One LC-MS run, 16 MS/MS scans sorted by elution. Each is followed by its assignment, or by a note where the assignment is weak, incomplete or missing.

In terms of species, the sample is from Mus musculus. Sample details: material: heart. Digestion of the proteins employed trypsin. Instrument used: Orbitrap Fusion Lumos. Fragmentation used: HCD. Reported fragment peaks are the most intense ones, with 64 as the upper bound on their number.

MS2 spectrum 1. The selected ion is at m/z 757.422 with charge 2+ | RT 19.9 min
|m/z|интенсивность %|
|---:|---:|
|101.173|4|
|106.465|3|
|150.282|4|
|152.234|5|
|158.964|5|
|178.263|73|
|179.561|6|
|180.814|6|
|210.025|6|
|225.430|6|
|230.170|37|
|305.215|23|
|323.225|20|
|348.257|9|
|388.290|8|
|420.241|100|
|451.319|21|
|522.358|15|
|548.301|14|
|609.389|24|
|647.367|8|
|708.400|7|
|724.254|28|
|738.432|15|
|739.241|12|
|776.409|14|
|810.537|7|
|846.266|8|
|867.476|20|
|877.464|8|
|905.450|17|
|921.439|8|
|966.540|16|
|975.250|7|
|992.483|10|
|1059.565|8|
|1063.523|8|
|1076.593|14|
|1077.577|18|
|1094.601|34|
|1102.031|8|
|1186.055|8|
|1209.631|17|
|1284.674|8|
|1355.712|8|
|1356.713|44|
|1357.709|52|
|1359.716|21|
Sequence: [+304.2071]-N[+0.9840]QVEESAK[+304.2071] [almost certain]
Share of listed intensity explained: 46%
What each peak is:
420.241  b1
1094.601  y7
609.389  y3
305.215  whole tag
451.319  y1
867.476  y5
1077.577  y7-NH3
905.450  b5
966.540  y6
522.358  y2
738.432  y4
548.301  b2
1076.593  y7-H2O
776.409  b4
992.483  b6
647.367  b3
877.464  a5
1063.523  b7

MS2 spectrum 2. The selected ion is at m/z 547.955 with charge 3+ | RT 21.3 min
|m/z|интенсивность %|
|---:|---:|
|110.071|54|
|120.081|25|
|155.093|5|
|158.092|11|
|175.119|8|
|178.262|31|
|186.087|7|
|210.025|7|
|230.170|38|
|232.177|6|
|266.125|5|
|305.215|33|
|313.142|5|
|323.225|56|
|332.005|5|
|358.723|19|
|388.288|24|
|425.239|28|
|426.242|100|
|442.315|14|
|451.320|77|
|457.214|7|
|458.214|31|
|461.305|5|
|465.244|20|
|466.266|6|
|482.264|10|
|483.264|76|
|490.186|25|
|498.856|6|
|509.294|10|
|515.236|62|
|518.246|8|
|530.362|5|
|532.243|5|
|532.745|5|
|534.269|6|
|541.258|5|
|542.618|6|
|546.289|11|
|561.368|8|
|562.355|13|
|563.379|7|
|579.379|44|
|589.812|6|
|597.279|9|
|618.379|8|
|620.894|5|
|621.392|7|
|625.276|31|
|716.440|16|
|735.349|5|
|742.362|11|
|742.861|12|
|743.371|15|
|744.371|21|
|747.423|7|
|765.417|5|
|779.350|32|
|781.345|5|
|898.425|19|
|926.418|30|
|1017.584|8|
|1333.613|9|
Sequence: [+304.2071]-C[+57.0215]C[+57.0215]PGFHQK[+304.2071] [almost certain]
Share of listed intensity explained: 38%
What each peak is:
451.320  y1
110.071  imm(H)
579.379  y2
305.215  whole tag
779.350  b4
625.276  b2
926.418  b5
120.081  imm(F)
465.244  b1
358.723  y3²⁺
898.425  a5
716.440  y3
562.355  y2-NH3
509.294  y6²⁺
597.279  a2
1017.584  y6
561.368  y2-H2O
532.745  b6²⁺ isotope
532.243  b6²⁺

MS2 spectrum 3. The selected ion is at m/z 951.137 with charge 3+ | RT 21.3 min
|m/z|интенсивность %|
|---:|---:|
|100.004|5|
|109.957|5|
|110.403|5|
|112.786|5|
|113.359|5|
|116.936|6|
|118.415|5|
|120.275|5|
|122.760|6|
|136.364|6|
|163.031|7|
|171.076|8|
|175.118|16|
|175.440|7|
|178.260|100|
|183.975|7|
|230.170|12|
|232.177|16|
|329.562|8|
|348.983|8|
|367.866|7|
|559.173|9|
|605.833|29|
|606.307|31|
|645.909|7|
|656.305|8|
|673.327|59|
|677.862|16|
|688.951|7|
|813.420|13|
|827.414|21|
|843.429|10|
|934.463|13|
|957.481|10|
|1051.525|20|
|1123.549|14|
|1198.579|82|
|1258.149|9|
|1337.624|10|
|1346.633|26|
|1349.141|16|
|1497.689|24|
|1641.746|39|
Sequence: [+304.2071]-GEDGK[+304.2071]DGSP[+15.9949]GEP[+15.9949]GANGLP[+15.9949]GAAGER [about even]
What each peak is:
1198.579  y13
673.327  y7
1641.746  y18
606.307  b3
605.833  b6²⁺
1497.689  y16
827.414  b11²⁺
677.862  b8²⁺
175.118  y1
1123.549  y21²⁺
843.429  y9
957.481  y10
656.305  y7-NH3
171.076  internal P[+15.9949]G

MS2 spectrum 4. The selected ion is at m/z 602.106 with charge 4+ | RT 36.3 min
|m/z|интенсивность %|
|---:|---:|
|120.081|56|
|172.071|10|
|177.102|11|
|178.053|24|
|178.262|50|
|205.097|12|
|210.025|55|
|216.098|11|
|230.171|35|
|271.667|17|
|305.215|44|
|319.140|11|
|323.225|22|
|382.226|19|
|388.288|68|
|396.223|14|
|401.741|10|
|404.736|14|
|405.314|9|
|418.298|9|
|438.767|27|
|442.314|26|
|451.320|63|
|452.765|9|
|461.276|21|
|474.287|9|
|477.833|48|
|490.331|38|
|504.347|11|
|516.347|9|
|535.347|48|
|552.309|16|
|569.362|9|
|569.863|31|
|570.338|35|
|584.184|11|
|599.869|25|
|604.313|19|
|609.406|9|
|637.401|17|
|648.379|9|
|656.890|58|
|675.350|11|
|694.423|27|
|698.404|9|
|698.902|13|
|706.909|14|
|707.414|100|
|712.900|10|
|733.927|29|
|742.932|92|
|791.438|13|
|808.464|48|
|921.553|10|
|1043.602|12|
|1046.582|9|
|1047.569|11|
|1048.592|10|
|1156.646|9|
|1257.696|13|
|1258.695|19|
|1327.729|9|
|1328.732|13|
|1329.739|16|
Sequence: K[+304.2071]GFGNIATNEDAK[+304.2071]K[+304.2071] [almost certain]
Share of listed intensity explained: 59%
What each peak is:
707.414  y7²⁺
742.932  y8²⁺
451.320  y1
656.890  y6²⁺
120.081  imm(F)
808.464  b5
535.347  y4²⁺
477.833  y3²⁺
305.215  whole tag
490.331  b2
733.927  y8-H2O²⁺
694.423  b4
442.314  y2²⁺
599.869  y5²⁺
461.276  b6²⁺
637.401  b3
396.223  b5-NH3²⁺
404.736  b5²⁺
698.902  y7-NH3²⁺
791.438  b5-NH3
205.097  internal GF
319.140  internal FGN
216.098  internal TN
177.102  internal GF-CO
504.347  internal AK[+304.2071]
921.553  b6
172.071  internal GN
648.379  y6-NH3²⁺
698.404  y7-H2O²⁺
609.406  a3
405.314  a1
452.765  b6-NH3²⁺

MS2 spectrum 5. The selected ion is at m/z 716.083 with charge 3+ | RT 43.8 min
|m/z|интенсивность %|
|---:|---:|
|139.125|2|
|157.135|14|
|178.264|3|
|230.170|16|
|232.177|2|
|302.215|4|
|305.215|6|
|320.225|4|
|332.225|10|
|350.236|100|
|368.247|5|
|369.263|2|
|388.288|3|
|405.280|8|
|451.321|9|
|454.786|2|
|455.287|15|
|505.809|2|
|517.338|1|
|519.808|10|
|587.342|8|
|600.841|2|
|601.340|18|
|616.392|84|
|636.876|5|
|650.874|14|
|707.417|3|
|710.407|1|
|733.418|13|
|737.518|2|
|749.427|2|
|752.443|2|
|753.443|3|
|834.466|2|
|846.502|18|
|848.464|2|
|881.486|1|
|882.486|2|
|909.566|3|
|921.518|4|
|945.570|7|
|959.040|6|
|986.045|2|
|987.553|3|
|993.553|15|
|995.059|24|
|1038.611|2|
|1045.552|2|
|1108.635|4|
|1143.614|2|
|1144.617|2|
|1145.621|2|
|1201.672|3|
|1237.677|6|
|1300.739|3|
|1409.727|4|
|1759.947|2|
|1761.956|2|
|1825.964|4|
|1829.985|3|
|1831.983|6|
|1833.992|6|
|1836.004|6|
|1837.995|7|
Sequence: [+304.2071]-K[+304.2071]GDEYVIN[-17.0265]GQK[+304.2071] [about even] / [+304.2071]-K[+304.2071]GDEYVINGQ[-17.0265]K[+304.2071] [less likely]
These differ only in where the modification sits.
What each peak is under the best match:
601.340  b5²⁺
846.502  y5
455.287  b3²⁺
650.874  b6²⁺
733.418  y4
519.808  b4²⁺
451.321  y1
945.570  y6
305.215  whole tag
1237.677  y8
1108.635  y7
1409.727  y10
1300.739  b6
707.417  b7²⁺
1201.672  b5
909.566  b3
369.263  b1²⁺
737.518  b1
1038.611  b4
848.464  b10²⁺
710.407  p-NH3³⁺

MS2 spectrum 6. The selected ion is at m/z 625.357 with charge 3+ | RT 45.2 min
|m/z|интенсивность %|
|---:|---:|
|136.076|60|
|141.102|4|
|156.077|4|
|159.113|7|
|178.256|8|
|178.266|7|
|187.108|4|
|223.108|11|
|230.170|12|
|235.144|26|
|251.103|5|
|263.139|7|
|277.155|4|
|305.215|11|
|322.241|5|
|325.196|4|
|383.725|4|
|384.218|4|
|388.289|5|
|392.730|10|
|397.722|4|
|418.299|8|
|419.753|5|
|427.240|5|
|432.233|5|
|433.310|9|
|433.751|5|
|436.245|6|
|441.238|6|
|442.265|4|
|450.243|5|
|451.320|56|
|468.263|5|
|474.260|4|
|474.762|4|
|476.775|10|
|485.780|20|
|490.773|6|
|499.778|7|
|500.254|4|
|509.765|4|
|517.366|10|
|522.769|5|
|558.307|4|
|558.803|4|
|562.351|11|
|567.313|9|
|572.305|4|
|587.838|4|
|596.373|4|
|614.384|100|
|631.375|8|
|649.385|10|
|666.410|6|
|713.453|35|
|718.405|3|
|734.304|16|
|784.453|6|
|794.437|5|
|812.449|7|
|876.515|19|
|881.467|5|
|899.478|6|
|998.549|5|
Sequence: [+304.2071]-KESYSVYVYK[+304.2071] [about even] / K[+304.2071]ESYSVYVYK[+304.2071] [about even]
These differ only in where the modification sits.
What each peak is under the best match:
614.384  y2
136.076  imm(Y)
451.320  y1
713.453  y3
235.144  internal VY-CO
876.515  y4
562.351  b2
305.215  whole tag
223.108  internal SY-CO
649.385  b3
433.310  b1
631.375  b3-H2O
159.113  internal SV-CO
812.449  b4
263.139  internal VY
499.778  b6²⁺
899.478  b5
490.773  b6-H2O²⁺
784.453  a4
441.238  b5-H2O²⁺
881.467  b5-H2O
450.243  b5²⁺
998.549  b6
251.103  internal SY
794.437  b4-H2O
187.108  internal SV
325.196  b3²⁺
596.373  y2-H2O
397.722  b4-H2O²⁺
572.305  b7-H2O²⁺

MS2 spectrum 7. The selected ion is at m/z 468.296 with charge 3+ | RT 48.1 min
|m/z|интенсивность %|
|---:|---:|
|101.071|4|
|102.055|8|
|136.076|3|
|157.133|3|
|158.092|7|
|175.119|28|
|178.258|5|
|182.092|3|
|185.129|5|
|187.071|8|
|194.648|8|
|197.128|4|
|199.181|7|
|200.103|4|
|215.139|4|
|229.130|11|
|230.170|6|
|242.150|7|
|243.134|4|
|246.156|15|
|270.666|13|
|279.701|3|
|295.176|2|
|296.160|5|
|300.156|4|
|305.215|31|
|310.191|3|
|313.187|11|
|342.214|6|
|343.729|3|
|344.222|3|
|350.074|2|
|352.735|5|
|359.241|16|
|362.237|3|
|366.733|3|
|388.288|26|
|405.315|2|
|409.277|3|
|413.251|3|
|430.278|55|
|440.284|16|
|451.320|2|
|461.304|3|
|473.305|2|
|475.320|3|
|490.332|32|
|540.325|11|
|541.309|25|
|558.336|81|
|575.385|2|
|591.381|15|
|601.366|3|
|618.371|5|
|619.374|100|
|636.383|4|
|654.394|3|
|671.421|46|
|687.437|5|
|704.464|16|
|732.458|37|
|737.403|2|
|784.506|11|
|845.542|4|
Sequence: K[+304.2071]GELLQALAR [highly likely] / [+304.2071]-KGELLQALAR [less likely]
These differ only in where the modification sits.
Share of listed intensity explained: 79%
What each peak is under the best match:
619.374  b3
558.336  y5
430.278  y4
671.421  y6
732.458  b4
490.332  b2
305.215  whole tag
175.119  y1
541.309  y5-NH3
359.241  y3
704.464  a4
246.156  y2
591.381  a3
229.130  y2-NH3
784.506  y7
313.187  internal LQA
187.071  internal GE
102.055  imm(E)
242.150  internal LQ
158.092  y1-NH3
342.214  y3-NH3
185.129  internal AL
215.139  internal EL-CO
845.542  b5
200.103  internal QA
101.071  imm(Q)
300.156  internal GEL
243.134  internal EL
157.133  internal AL-CO
413.251  y4-NH3
654.394  y6-NH3
310.191  b3²⁺
601.366  b3-H2O
366.733  b4²⁺
473.305  b2-NH3
405.315  a1

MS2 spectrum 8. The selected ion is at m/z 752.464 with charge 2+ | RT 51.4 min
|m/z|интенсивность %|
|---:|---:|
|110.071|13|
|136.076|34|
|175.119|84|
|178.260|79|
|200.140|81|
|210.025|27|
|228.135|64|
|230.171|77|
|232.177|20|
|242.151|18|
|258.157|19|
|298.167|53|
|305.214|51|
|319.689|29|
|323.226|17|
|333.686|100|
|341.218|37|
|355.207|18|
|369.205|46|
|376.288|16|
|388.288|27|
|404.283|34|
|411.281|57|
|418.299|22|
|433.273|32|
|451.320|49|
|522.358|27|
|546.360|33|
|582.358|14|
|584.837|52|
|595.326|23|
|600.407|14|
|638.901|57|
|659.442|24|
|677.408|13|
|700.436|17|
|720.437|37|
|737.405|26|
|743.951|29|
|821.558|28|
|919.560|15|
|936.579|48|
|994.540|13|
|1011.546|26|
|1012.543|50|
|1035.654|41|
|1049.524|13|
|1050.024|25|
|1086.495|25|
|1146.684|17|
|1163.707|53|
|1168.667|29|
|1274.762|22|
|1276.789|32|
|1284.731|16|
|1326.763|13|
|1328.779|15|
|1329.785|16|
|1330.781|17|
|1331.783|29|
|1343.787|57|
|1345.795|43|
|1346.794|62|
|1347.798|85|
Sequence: NLLQVDLTK[+304.2071]R [almost certain]
Share of listed intensity explained: 29%
What each peak is:
175.119  y1
200.140  a2
228.135  b2
638.901  y8²⁺
1163.707  y7
305.214  whole tag
936.579  y5
1035.654  y6
341.218  b3
1276.789  y8
743.951  p-NH3²⁺
821.558  y4
1146.684  y7-NH3
919.560  y5-NH3
582.358  y7²⁺

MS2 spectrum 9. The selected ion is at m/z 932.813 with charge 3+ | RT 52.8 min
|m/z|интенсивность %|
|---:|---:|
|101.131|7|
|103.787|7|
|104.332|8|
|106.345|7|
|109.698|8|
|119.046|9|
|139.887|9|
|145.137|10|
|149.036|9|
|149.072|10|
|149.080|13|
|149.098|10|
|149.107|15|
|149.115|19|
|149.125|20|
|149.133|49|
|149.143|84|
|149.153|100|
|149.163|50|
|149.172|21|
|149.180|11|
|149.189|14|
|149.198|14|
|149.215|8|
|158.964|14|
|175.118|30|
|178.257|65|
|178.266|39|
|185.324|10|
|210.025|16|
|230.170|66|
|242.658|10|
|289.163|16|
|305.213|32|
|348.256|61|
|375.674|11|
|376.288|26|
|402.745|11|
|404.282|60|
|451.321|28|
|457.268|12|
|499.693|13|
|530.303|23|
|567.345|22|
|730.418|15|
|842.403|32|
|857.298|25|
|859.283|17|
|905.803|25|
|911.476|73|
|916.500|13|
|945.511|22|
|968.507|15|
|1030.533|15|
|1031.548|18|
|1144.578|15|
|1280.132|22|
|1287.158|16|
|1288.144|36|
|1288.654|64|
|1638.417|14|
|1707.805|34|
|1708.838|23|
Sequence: [+304.2071]-VYC[+57.0215]DM[+15.9949]K[+304.2071]TENGGWTVIQNR isolated at M+1 [almost certain]
Share of listed intensity explained: 20%
What each peak is:
404.282  b1
842.403  b4
305.213  whole tag
175.118  y1
376.288  a1
530.303  y4
567.345  b2
289.163  y2
730.418  y6
968.507  y14-H2O²⁺
1030.533  y9
1144.578  y10
916.500  y7

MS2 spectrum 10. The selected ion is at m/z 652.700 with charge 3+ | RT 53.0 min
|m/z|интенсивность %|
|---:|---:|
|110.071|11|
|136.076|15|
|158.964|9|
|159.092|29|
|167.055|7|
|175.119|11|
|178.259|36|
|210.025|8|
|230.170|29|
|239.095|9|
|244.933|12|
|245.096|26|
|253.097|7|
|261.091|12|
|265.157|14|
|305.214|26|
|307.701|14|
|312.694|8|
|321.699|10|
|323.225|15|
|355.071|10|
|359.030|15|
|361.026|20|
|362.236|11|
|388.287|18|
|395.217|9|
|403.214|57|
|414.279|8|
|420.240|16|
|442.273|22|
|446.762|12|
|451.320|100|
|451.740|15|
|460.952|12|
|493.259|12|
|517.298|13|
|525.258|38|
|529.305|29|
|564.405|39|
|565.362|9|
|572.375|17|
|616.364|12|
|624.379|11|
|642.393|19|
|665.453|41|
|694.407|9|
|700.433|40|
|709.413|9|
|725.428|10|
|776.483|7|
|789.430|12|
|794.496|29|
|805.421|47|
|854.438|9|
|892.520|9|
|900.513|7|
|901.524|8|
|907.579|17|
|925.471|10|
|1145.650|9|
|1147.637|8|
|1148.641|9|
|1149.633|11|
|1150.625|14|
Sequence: [+304.2071]-HSLM[+31.9898]PM[+15.9949]LETLK[+304.2071] [highly likely]
Share of listed intensity explained: 51%
What each peak is:
451.320  y1
403.214  b4²⁺
805.421  b4
665.453  y3
564.405  y2
525.258  b6²⁺
794.496  y4
529.305  b2
245.096  internal PM[+15.9949]
305.214  whole tag
442.273  b1
642.393  b3
907.579  y5
451.740  b5²⁺
265.157  b2²⁺
261.091  internal M[+31.9898]P
110.071  imm(H)
624.379  b3-H2O
321.699  b3²⁺
414.279  a1
312.694  b3-H2O²⁺
776.483  y4-H2O

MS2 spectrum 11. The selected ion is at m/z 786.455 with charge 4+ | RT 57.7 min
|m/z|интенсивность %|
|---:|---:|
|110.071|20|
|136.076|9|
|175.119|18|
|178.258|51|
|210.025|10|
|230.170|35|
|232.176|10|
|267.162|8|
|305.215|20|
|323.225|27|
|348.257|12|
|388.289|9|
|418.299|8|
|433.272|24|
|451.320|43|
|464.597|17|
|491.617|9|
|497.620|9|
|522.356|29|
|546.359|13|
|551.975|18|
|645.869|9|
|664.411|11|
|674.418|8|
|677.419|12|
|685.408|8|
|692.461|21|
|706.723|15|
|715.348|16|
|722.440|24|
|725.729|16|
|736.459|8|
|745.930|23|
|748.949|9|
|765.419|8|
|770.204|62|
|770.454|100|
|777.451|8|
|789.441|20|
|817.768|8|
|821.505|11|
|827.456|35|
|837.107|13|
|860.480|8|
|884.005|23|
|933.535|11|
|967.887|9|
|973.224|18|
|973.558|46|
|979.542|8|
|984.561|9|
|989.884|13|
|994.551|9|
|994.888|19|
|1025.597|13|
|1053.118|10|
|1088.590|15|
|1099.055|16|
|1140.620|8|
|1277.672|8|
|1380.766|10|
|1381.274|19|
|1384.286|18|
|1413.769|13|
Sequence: [+304.2071]-QIQDAIDM[+15.9949]EK[+304.2071]AQQALVQK[+304.2071]R isolated at M+1 [more likely than not]
What each peak is:
770.454  p-CH4SO⁴⁺ isotope
770.204  p-CH4SO⁴⁺
973.558  b6
433.272  b1
789.441  b4
305.215  whole tag
175.119  y1
1088.590  b7
989.884  b18³⁺
546.359  b2
674.418  b3
685.408  y12³⁺
860.480  b5

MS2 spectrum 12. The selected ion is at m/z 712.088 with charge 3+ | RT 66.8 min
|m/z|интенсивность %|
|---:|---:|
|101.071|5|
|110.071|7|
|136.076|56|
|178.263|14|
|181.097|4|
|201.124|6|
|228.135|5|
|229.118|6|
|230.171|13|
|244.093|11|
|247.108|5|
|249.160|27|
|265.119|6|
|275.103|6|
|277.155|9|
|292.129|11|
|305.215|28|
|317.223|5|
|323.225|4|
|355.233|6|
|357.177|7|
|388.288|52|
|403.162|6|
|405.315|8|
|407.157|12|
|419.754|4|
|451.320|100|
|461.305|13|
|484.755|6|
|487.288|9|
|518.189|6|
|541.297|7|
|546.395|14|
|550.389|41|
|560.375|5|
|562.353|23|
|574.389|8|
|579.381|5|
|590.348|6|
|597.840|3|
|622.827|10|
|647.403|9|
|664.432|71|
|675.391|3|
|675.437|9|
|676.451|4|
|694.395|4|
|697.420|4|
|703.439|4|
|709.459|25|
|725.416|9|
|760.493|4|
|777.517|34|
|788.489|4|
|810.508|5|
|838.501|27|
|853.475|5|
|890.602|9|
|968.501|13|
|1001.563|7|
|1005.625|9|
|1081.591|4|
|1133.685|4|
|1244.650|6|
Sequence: YLK[+304.2071]EYQDLLNVK[+304.2071] [almost certain]
Share of listed intensity explained: 72%
What each peak is:
451.320  y1
664.432  y3
136.076  imm(Y)
550.389  y2
777.517  y4
305.215  whole tag
838.501  b4
249.160  a2
709.459  b3
562.353  internal K[+304.2071]E
546.395  internal LK[+304.2071]
407.157  internal YQD
244.093  internal QD
292.129  internal YQ
622.827  b7²⁺
277.155  b2
647.403  y3-NH3
725.416  internal K[+304.2071]EY
890.602  y5
1005.625  y6
675.437  internal LK[+304.2071]E
357.177  internal QDL
1001.563  b5
355.233  b3²⁺
229.118  internal DL
201.124  internal DL-CO
1244.650  b7
228.135  internal LN
853.475  internal K[+304.2071]EYQ
810.508  a4
101.071  imm(Q)
760.493  y4-NH3
419.754  b4²⁺
1133.685  y7

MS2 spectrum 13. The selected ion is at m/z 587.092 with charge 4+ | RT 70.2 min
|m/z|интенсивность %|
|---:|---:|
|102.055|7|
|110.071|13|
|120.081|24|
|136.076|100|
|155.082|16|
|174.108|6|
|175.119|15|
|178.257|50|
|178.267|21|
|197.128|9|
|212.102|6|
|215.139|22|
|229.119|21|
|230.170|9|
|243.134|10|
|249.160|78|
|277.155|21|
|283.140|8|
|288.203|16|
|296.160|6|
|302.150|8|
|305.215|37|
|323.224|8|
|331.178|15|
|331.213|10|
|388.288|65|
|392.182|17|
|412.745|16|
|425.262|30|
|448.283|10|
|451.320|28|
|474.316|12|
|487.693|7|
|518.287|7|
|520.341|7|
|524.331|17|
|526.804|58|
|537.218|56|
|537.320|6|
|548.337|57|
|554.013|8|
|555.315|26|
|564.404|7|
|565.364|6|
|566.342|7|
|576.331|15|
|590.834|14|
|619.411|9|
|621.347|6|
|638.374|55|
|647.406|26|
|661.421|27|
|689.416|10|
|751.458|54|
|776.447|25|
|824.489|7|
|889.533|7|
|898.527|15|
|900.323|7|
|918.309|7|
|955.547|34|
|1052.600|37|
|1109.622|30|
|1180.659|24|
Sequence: YIDK[+304.2071]VEIAGPGFINVHLR [almost certain]
Share of listed intensity explained: 71%
What each peak is:
136.076  imm(Y)
249.160  a2
526.804  b6²⁺
548.337  internal DK[+304.2071]
638.374  y5
751.458  y6
1052.600  b6
305.215  whole tag
955.547  y8
1109.622  y10
425.262  y3
661.421  internal IDK[+304.2071]
555.315  y10²⁺
647.406  internal DK[+304.2071]V
776.447  internal DK[+304.2071]VE
120.081  imm(F)
1180.659  y11
215.139  internal EI-CO
277.155  b2
229.119  internal ID
392.182  b3
524.331  y4
288.203  y2
412.745  b4²⁺
155.082  internal GP
898.527  y7
175.119  y1
590.834  y11²⁺
110.071  imm(H)
243.134  internal EI
302.150  internal PGF
283.140  internal AGPG
824.489  b4
520.341  internal DK[+304.2071]-CO
102.055  imm(E)
518.287  b6-NH3²⁺
621.347  y5-NH3
212.102  internal GPG

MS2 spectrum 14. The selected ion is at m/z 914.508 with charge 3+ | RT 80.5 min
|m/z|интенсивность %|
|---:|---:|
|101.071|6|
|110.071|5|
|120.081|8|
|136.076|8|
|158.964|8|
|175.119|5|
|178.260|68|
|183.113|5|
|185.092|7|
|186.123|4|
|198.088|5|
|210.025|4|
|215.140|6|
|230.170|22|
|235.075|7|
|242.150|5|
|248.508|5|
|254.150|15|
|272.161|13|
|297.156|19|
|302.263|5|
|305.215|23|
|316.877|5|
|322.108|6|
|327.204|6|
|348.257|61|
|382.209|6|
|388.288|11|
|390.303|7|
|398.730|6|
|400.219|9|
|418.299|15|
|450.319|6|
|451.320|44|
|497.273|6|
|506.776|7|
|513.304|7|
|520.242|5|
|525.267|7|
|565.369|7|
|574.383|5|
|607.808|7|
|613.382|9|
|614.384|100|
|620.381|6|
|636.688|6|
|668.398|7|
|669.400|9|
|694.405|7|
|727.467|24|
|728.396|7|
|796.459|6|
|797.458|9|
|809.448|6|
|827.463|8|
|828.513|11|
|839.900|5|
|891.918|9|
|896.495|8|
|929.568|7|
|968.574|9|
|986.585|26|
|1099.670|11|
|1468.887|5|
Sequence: ISALQSAGVVVSM[+15.9949]SPAQLGTTIYK[+304.2071] [more likely than not] / ISALQSAGVVVSMSP[+15.9949]AQLGTTIYK[+304.2071] [less likely]
These differ only in where the modification sits.
What each peak is under the best match:
614.384  y2
451.320  y1
986.585  y6
727.467  y3
305.215  whole tag
297.156  internal PAQ
254.150  b3-H2O
272.161  b3
828.513  y4
1099.670  y7
968.574  y6-H2O
400.219  internal SALQ
827.463  b9
136.076  imm(Y)
513.304  b5
728.396  b8
929.568  y5
322.108  internal SM[+15.9949]S
327.204  internal AGVV
809.448  b9-H2O
101.071  imm(Q)
183.113  b2-H2O

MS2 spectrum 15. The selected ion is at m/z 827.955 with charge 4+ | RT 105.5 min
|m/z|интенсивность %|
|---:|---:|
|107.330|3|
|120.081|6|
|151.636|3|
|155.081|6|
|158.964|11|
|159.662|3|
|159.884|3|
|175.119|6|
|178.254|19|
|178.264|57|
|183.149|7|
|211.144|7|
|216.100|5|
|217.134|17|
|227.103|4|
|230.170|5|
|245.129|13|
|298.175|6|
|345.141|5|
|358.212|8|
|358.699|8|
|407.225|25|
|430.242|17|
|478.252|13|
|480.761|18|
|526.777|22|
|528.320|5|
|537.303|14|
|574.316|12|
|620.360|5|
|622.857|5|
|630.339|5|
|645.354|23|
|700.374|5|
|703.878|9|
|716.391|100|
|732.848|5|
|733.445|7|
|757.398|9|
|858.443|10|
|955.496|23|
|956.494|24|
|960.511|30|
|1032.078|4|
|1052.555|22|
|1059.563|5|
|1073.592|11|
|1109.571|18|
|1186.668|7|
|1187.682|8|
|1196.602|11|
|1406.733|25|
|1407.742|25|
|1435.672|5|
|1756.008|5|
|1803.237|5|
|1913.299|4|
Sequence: [+304.2071]-GPDAAPFLLGLSTNELPLSGPPTGAAQPSAR isolated at M+2 [highly likely]
Share of listed intensity explained: 67%
What each peak is:
716.391  b5
960.511  b7
1407.742  y15 isotope
1406.733  y15
956.494  y10 isotope
645.354  b4
955.496  y10
1052.555  y11
526.777  y11²⁺
1109.571  y12
217.134  internal PF-CO
430.242  y4
478.252  y10²⁺
245.129  internal PF
574.316  b3
1073.592  b8
1196.602  y13
858.443  y9
757.398  y8
703.878  y15²⁺
358.212  internal PFL
183.149  internal LP-CO
211.144  internal LP
298.175  internal PLS
175.119  y1
120.081  imm(F)
155.081  internal GP
700.374  y7
528.320  internal PFLLG
216.100  internal TN
345.141  internal TNE

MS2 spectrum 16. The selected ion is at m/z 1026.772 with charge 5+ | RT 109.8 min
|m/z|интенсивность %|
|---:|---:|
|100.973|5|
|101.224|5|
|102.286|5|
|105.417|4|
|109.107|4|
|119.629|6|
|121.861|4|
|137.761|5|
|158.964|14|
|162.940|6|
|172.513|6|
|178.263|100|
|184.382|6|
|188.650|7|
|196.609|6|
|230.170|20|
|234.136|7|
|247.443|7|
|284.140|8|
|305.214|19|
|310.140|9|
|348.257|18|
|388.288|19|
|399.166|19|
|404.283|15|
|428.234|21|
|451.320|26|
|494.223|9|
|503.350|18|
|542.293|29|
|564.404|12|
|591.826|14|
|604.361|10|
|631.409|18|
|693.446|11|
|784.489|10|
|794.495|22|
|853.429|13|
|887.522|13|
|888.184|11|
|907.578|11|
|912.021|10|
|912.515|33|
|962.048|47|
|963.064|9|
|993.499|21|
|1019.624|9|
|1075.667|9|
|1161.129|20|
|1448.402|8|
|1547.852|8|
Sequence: [+304.2071]-VVQC[+57.0215]SDLGLDK[+304.2071]VPWDFPPDTTLLDLQ[+0.9840]NNK[+304.2071]ITEIK[+304.2071] [about even] / [+304.2071]-VVQC[+57.0215]SDLGLDK[+304.2071]VPWDFPPDTTLLDLQNNK[+304.2071]ITEIK[+304.2071] isolated at M+1 [less likely] / [+304.2071]-VVQC[+57.0215]SDLGLDK[+304.2071]VPWDFPPDTTLLDLQN[+0.9840]NK[+304.2071]ITEIK[+304.2071] [less likely] / [+304.2071]-VVQC[+57.0215]SDLGLDK[+304.2071]VPWDFPPDTTLLDLQNN[+0.9840]K[+304.2071]ITEIK[+304.2071] [less likely]
What each peak is under the best match:
962.048  b12²⁺
912.515  b11²⁺
451.320  y1
794.495  y4
993.499  b6
1161.129  b15²⁺
305.214  whole tag
399.166  internal PWD
631.409  b3
503.350  b2
404.283  b1
564.404  y2
907.578  y5
693.446  y3
888.184  y18³⁺
784.489  y8²⁺
963.064  y11²⁺
310.140  internal PPD